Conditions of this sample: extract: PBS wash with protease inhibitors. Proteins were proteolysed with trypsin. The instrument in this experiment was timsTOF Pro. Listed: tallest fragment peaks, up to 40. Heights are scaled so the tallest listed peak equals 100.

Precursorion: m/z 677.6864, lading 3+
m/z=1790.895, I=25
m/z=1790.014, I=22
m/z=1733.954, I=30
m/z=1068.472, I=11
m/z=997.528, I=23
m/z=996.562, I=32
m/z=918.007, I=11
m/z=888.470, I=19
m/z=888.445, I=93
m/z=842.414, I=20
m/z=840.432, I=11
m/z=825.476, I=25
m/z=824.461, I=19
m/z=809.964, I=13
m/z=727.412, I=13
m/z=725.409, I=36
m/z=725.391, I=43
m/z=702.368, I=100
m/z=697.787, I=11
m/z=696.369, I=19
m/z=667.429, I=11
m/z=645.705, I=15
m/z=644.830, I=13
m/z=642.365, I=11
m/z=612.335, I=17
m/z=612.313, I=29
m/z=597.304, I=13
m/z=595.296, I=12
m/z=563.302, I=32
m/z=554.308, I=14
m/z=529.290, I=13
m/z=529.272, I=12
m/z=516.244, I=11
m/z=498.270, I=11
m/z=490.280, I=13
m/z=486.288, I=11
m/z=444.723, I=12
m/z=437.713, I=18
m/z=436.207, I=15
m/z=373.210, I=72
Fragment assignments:
373.210	y3
436.207	y7-NH3(2+)
444.723	y7(2+)
486.288	y4
516.244	int WSEL
563.302	b11-H2O(2+)
595.296	b6-NH3
597.304	int PTGPML
612.313	b6
644.830	y11-H2O(2+)
702.368	y6
725.409	b7
824.461	b8
888.445	y7
996.562	b10
Proposed peptides:
#1 KPTGPMLVATFWSELPEK	strong, 90%
PTMs: none
Molecular formula: C95H147N21O26S
Calculated monoisotopic mass: 2030.0547 Da
Intensity explained: 54%
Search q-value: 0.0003